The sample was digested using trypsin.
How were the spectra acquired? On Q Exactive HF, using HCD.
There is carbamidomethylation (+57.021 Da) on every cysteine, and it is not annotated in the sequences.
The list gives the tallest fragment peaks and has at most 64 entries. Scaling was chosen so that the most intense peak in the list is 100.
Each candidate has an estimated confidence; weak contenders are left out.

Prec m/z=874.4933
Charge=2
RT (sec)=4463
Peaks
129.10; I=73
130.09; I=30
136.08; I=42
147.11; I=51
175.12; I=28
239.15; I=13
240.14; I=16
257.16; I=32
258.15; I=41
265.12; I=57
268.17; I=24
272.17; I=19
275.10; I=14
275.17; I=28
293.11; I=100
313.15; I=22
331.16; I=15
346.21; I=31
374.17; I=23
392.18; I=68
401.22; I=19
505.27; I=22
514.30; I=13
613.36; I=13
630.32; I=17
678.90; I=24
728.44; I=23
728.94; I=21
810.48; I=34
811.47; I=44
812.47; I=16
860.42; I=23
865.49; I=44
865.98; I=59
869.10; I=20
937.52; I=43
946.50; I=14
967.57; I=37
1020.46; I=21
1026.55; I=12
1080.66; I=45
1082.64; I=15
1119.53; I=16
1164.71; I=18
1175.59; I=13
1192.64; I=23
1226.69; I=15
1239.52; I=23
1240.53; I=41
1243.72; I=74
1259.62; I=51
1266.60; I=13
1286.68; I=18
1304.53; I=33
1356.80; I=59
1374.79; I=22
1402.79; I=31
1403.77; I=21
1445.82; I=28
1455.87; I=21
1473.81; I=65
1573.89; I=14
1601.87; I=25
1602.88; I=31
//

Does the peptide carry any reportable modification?
None to report.

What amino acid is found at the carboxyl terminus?
K, that is, lysine.

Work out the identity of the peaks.
y1 +K: 147.11
y2 +Q: 275.17
y3 +A: 346.21
y6 +GPL: 613.36
y8 +PT: 811.47
y9 +R: 967.57
y10 +L: 1080.66
y11 +Y: 1243.72
y12 +L: 1356.80
y12(2+): 678.90
y13 +V: 1455.87
y13(2+): 728.44
b2 +EY: 293.11
b3 +V: 392.18
b4 +L: 505.27
b7 +YLR: 937.52
b10 +PTG: 1192.64
b12 +PL: 1402.79
b13 +A: 1473.81
b14 +Q: 1601.87
y1-H2O: 129.10
y1-NH3: 130.09
y2-H2O: 257.16
y2-NH3: 258.15
y11-NH3: 1226.69
b2-H2O: 275.10
b3-H2O: 374.17
a2: 265.12
a12: 1374.79
a13: 1445.82
a14: 1573.89
precursor-H2O(2+): 865.49
precursor-NH3(2+): 865.98
GPL internal: 268.17
Imm-Y: 136.08
b14 isotope: 1602.88

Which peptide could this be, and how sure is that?
EYVLYLRPTGPLAQK
Estimated confidence: 0.99